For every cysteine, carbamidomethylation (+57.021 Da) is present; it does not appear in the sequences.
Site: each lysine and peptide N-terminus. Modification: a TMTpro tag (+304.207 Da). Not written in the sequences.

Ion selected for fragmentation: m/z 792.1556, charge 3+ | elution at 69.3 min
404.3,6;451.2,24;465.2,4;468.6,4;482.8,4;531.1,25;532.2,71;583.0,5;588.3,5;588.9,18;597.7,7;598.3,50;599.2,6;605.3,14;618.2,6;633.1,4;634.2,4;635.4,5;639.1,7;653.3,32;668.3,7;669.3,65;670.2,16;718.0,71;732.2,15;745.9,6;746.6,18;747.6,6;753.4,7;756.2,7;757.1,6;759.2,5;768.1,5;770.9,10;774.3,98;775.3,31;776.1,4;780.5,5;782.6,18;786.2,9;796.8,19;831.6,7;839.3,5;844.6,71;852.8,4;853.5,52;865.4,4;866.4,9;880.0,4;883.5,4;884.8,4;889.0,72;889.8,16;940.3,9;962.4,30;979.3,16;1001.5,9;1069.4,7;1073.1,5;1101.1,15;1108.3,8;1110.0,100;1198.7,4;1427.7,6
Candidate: KQVVLEEGTIAFK
Chance of being right: 0.99
Calculated mass: 2373.4453 Da
Error: -0.1 ppm
Share of listed intensity explained: 57%
Bond coverage: 10 of 12
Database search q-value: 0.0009
Protein: Platelet glycoprotein 4 (CD36, P16671)
Location: 40-52
Species: Homo sapiens
Order not fixed by the main ion series: K1-V3
Annotation:
404.3,6 "unassigned";451.2,24 "y1";465.2,4 "unassigned";468.6,4 "unassigned";482.8,4 "b3++";531.1,25 "unassigned";532.2,71 "b4++";583.0,5 "unassigned";588.3,5 "unassigned";588.9,18 "b5++";597.7,7 "unassigned";598.3,50 "y2";599.2,6 "y2 13C";605.3,14 "unassigned";618.2,6 "unassigned";633.1,4 "unassigned";634.2,4 "unassigned";635.4,5 "unassigned";639.1,7 "unassigned";653.3,32 "b6++";668.3,7 "unassigned";669.3,65 "y3";670.2,16 "y3 13C";718.0,71 "b7++";732.2,15 "unassigned";745.9,6 "unassigned";746.6,18 "b8++ or y11-H2O++";747.6,6 "unassigned";753.4,7 "unassigned";756.2,7 "unassigned";757.1,6 "unassigned";759.2,5 "unassigned";768.1,5 "unassigned";770.9,10 "unassigned";774.3,98 "unassigned";775.3,31 "unassigned";776.1,4 "unassigned";780.5,5 "unassigned";782.6,18 "y4";786.2,9 "p-H2O+++";796.8,19 "b9++";831.6,7 "unassigned";839.3,5 "unassigned";844.6,71 "b10-H2O++";852.8,4 "unassigned";853.5,52 "b10++";865.4,4 "unassigned";866.4,9 "y5-NH3";880.0,4 "b11-H2O++";883.5,4 "y5";884.8,4 "unassigned";889.0,72 "b11++";889.8,16 "unassigned";940.3,9 "y6";962.4,30 "b12++";979.3,16 "unassigned";1001.5,9 "unassigned";1069.4,7 "y7";1073.1,5 "unassigned";1101.1,15 "unassigned";1108.3,8 "unassigned";1110.0,100 "unassigned";1198.7,4 "y8";1427.7,6 "unassigned"

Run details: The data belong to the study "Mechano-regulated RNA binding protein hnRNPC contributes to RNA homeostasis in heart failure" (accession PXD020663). The sample material stems from Homo sapiens. The proteins had been digested by trypsin. For these measurements the instrument was Orbitrap Fusion Lumos and fragmentation was done by CID. Expect fragment mass errors of up to 0.5 m/z.